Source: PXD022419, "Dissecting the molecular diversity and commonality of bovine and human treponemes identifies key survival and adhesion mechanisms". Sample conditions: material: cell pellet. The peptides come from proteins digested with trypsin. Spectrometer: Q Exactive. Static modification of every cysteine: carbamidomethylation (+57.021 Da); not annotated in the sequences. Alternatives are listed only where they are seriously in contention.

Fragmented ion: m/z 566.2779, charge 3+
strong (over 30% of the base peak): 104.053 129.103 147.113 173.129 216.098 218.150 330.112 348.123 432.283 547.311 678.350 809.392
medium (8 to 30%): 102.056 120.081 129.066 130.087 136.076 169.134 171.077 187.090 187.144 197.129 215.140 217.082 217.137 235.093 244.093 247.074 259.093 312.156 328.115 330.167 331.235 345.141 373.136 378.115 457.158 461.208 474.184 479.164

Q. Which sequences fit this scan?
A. TNEELTSIMMDTLAK [0.99]

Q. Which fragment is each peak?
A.
| m/z | ion |
|---|---|
| 102.056 | Imm-E |
| 104.053 | Imm-M |
| 129.103 | y1-H2O |
| 130.087 | y1-NH3 |
| 147.113 | y1 |
| 187.144 | LT-CO internal |
| 197.129 | LT-H2O internal |
| 215.140 | LT internal |
| 216.098 | b2 |
| 217.082 | DT internal |
| 218.150 | y2 |
| 244.093 | NE internal |
| 247.074 | MD internal |
| 259.093 | EE internal |
| 312.156 | DTL-H2O internal |
| 328.115 | b3-NH3 |
| 330.112 | MDT-H2O internal |
| 330.167 | DTL internal |
| 331.235 | y3 |
| 345.141 | b3 |
| 348.123 | MDT internal |
| 373.136 | NEE internal |
| 378.115 | MMD internal |
| 432.283 | y4 |
| 457.158 | b4-NH3 |
| 461.208 | MDTL internal |
| 474.184 | b4 |
| 479.164 | MMDT internal |
| 547.311 | y5 |
| 678.350 | y6 |
| 809.392 | y7 |

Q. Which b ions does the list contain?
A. b2, b3 and b4.